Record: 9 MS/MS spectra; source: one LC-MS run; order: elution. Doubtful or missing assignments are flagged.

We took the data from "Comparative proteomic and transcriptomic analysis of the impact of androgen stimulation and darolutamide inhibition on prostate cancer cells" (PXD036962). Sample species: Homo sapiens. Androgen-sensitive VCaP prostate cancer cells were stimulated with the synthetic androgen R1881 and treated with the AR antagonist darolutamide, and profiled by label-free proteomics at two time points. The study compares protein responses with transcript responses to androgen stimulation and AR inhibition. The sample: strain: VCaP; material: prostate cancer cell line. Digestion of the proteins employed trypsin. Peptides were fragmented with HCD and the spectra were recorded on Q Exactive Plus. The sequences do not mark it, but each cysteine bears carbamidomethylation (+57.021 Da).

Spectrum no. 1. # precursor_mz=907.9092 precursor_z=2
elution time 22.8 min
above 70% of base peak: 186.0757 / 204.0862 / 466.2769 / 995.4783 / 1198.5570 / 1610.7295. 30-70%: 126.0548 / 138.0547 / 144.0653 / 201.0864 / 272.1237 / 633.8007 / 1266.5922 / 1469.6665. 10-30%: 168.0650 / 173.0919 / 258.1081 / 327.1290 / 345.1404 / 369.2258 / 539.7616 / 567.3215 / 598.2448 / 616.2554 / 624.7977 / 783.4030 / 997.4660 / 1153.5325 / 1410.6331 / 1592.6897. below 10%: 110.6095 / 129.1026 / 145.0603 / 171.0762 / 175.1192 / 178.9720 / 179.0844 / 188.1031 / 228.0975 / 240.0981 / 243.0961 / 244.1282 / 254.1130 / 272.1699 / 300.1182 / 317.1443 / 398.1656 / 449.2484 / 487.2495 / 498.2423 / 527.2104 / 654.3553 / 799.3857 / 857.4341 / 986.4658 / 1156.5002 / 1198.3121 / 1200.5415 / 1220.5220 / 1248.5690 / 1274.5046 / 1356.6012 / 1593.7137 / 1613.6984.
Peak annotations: -
Peptide candidates: no reliable match

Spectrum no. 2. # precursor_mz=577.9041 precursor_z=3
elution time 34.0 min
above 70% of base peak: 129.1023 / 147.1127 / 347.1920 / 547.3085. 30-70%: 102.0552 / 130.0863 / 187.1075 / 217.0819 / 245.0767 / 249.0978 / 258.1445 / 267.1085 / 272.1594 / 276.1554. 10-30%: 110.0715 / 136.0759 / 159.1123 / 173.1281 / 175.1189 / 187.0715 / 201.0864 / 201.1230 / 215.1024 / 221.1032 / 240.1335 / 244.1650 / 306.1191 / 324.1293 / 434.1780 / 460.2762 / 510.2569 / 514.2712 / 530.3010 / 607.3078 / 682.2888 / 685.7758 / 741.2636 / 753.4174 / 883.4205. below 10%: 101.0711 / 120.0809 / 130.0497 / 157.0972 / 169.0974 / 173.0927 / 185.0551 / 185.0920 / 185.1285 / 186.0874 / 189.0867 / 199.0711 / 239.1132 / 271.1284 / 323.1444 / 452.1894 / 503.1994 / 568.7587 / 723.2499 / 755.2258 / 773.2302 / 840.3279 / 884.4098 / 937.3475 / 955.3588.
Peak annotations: -
Peptide candidates: unidentified

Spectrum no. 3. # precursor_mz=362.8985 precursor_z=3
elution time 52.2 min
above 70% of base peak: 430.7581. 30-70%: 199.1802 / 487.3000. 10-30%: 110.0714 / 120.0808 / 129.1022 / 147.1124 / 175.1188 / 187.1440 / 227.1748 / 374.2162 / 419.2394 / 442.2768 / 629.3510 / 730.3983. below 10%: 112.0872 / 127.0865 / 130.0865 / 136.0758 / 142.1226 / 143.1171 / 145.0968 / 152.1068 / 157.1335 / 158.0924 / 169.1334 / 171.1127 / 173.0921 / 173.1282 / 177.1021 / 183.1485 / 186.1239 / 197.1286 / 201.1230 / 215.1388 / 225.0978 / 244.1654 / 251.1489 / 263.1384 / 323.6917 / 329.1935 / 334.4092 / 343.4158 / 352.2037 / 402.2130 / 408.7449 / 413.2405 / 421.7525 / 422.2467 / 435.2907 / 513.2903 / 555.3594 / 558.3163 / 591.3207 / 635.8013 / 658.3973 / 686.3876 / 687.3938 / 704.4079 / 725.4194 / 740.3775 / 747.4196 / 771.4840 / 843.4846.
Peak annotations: 175.1188 y1, 419.2394 y3, 323.6917 y5²⁺, 747.4196 y6, 374.2162 y6²⁺, 430.7581 y7²⁺, 487.3000 y8²⁺, 227.1748 b2, 158.0924 y1-NH3, 402.2130 y3-NH3, 558.3163 y4-NH3, 629.3510 y5-NH3, 730.3983 y6-NH3, 843.4846 y7-NH3, 421.7525 y7-H2O²⁺, 422.2467 y7-NH3²⁺, 199.1802 a2, 145.0968 internal-TA-CO, 173.0921 internal-TA, 187.1440 internal-LT-CO, 197.1286 internal-LT-H2O, 215.1388 internal-LT, 329.1935 internal-TAR, 442.2768 internal-LTAR, 112.0872 immonium R-NH3, 120.0808 immonium F
Peptide candidates: {"IILTARPFR": "95%"}
Elemental formula: C51H87N15O11
Monoisotopic mass: 1085.6709 Da
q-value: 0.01
From protein: Neutral alpha-glucosidase AB (GANAB, Q14697)
Order taken from the database: A5-R6, P7-F8

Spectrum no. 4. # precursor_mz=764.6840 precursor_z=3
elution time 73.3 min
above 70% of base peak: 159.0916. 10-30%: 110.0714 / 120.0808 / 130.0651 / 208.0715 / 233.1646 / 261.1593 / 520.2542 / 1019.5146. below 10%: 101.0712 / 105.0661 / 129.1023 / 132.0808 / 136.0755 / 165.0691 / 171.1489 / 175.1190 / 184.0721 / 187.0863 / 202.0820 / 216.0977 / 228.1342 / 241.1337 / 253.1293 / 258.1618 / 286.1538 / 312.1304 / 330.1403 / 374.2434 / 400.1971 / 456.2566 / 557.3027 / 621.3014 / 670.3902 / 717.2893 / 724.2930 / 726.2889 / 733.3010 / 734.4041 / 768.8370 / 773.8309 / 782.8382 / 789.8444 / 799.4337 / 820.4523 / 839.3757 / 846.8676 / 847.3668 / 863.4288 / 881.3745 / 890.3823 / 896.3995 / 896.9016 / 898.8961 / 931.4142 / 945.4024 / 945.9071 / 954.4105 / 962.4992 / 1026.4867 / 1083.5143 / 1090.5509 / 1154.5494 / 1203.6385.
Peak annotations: -
Peptide candidates: no reliable match
A peptide near this m/z would explain some peaks: LFLAGYELTPTM[Oxidation]R (2+, m/z 764.40): 175.1190 y1, 261.1593 b2, 374.2434 b3, 520.2542 y4, 621.3014 y5, 863.4288 y7, 1026.4867 y8, 1083.5143 y9, 1154.5494 y10

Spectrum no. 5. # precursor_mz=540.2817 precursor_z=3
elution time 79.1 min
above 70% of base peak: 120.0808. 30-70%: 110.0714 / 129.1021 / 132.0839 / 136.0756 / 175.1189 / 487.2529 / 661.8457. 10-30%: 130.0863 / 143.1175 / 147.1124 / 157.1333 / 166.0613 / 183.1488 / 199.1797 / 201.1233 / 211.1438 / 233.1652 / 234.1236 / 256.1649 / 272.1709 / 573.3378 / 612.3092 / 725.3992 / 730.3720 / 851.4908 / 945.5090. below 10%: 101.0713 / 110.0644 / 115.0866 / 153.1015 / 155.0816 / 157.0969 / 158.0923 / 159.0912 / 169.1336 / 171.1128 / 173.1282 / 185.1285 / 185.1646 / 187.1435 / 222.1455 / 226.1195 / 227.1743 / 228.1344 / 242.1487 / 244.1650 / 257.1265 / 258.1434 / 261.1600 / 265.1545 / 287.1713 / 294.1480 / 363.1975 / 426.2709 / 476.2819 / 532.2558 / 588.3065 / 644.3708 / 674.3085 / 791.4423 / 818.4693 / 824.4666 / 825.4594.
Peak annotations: -
Peptide candidates: no confident match

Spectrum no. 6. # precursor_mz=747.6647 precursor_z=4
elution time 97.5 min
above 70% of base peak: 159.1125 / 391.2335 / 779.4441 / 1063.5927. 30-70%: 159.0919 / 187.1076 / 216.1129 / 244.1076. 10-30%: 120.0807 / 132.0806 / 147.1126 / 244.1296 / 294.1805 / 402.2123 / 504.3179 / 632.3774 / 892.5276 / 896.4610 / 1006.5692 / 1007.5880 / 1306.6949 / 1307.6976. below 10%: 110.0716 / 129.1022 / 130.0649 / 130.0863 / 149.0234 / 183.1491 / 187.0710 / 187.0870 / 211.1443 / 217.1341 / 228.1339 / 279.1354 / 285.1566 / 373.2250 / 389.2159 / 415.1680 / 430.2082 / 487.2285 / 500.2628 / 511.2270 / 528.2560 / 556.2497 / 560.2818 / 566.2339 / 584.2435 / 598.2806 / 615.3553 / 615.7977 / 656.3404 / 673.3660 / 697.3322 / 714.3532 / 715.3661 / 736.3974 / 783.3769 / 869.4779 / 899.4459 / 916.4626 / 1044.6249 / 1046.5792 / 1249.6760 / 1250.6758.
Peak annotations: -
Peptide candidates: unidentified
A peptide near this m/z would explain some peaks: SVGWGNIFQLPFK (2+, m/z 746.90): 147.1126 y1, 187.1076 b2, 244.1296 b3, 294.1805 y2, 391.2335 y3, 430.2082 b4, 487.2285 b5, 504.3179 y4, 632.3774 y5, 714.3532 b7, 779.4441 y6, 892.5276 y7, 1006.5692 y8, 1063.5927 y9, 1249.6760 y10, 1306.6949 y11

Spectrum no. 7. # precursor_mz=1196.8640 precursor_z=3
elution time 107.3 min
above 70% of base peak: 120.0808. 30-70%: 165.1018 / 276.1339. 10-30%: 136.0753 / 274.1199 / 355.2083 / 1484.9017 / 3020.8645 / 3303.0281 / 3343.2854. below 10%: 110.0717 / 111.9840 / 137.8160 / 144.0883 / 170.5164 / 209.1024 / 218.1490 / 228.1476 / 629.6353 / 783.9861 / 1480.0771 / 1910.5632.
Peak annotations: -
Peptide candidates: no peptide assigned

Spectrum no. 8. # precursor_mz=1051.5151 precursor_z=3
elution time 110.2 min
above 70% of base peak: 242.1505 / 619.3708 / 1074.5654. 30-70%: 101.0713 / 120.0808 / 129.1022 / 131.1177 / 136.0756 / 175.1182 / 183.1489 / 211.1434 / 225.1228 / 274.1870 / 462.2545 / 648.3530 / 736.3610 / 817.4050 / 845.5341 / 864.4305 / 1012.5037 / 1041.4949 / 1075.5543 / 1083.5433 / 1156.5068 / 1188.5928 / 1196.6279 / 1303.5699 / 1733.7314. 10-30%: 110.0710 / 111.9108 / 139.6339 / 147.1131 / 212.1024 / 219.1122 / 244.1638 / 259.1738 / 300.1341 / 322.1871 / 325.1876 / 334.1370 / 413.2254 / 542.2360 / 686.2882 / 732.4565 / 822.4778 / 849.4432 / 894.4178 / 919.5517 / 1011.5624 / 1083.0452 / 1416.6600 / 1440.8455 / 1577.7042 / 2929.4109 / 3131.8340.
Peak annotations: -
Peptide candidates: no reliable match

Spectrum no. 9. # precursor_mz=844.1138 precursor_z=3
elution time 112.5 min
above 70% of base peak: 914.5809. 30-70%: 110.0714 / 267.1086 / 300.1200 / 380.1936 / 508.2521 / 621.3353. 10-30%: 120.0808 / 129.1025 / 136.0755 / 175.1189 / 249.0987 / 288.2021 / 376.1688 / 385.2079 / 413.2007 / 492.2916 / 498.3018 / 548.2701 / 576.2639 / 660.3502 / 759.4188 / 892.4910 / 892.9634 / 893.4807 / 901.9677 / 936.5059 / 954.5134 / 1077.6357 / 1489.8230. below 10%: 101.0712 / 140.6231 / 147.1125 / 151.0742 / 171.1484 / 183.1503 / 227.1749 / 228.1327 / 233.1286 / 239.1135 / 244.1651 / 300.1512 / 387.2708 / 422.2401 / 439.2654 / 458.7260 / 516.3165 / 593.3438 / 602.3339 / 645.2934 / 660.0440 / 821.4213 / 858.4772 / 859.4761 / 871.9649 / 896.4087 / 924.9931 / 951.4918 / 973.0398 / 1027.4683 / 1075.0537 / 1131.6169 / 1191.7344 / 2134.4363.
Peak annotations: -
Peptide candidates: no peptide assigned